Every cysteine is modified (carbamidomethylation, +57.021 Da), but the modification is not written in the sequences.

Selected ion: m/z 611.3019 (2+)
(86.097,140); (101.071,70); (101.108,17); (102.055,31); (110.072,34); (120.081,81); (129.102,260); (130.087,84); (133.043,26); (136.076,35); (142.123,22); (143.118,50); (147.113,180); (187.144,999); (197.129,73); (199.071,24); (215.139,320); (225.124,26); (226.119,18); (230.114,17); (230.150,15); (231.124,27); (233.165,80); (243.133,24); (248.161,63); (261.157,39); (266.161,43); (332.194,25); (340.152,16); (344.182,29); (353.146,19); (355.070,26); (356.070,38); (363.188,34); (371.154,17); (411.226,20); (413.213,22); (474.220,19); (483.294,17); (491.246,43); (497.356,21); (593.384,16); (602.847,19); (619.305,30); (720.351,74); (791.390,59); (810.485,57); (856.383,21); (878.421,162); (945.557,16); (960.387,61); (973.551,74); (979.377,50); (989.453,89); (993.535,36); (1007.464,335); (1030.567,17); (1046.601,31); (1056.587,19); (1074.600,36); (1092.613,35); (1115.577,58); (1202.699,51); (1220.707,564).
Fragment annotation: 147.113 is y1 +K | 363.188 is y3 +TD | 491.246 is y4 +Q | 619.305 is y5 +Q | 720.351 is y6 +T | 791.390 is y7 +A | 878.421 is y8 +S | 1007.464 is y9 +E | 215.139 is b2 +TI | 344.182 is b3 +E | 129.102 is y1-H2O | 130.087 is y1-NH3 | 474.220 is y4-NH3 | 989.453 is y9-H2O | 197.129 is b2-H2O | 187.144 is a2 | 225.124 is internal IE-H2O | 230.114 is internal TQ | 243.133 is internal IE | 86.097 is L/I immonium | 101.071 is Q immonium | 101.108 is K immonium | 102.055 is E immonium
Rank 1: TIESATQQTDK, good
Chemical formula: C49H84N14O22; Matched intensity: 62%; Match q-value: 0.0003; Protein: Signal recognition particle subunit SRP72 (Srp72, F8VQC1); Protein's organism: Mus musculus

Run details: The sample material stems from Mus musculus. The sample: strain: NOD; material: pancreatic islets. Protease: trypsin. What were the spectra measured on? timsTOF. The software merged each recognised isotope cluster into one peak at charge 1.